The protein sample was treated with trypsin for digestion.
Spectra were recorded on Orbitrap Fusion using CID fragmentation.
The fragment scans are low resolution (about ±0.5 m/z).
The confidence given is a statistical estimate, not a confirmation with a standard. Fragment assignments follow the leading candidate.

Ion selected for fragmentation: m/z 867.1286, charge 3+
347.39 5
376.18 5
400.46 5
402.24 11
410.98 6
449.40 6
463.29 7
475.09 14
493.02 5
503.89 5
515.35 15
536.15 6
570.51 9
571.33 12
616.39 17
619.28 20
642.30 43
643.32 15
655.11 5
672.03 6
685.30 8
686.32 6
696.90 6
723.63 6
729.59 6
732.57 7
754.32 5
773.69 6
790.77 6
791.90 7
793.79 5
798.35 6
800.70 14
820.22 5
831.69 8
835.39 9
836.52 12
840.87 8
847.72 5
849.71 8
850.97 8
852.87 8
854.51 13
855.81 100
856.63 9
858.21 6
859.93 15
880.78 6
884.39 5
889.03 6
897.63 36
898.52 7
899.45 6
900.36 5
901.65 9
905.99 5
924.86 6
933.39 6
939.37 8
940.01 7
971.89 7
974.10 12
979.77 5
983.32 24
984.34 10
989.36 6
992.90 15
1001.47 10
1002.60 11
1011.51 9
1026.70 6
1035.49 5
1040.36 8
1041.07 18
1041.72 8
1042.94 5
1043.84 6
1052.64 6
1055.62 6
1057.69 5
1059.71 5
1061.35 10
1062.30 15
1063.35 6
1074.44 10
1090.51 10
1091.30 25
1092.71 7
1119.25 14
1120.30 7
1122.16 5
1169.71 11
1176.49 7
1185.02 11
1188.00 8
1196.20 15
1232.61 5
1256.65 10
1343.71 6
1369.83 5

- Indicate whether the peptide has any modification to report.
  Yes, it bears a TMT 6/10/11-plex tag on the N-terminus, oxidation on M7 and carbamidomethylation on C8.

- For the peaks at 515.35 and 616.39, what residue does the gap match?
  Difference 101.04, in line with threonine (T) (residue mass 101.05).

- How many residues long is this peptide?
  The peptide is 22 residues long.

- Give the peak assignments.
  402.24: y4
515.35: y5
616.39: y6
729.59: y7
897.63: y9
1026.70: y10
1256.65: y12
1369.83: y13
685.30: y13 2+
642.30: b4
1343.71: b10
992.90: b16 2+
1185.02: b20 2+
571.33: b3 or y11 2+
800.70: y8 or y15 2+
1119.25: b19-H2O 2+ or y21-H2O 2+
643.32: b4 isotope
898.52: y9 isotope

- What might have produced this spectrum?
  {"(tmt)-DLLAPLM(ox)C(cam)ALDDEPALTLGLGR": "secure, 99%"}

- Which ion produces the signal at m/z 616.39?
  Identity of m/z 616.39: y6 - the last 6 residues (TLGLGR), charge 1+.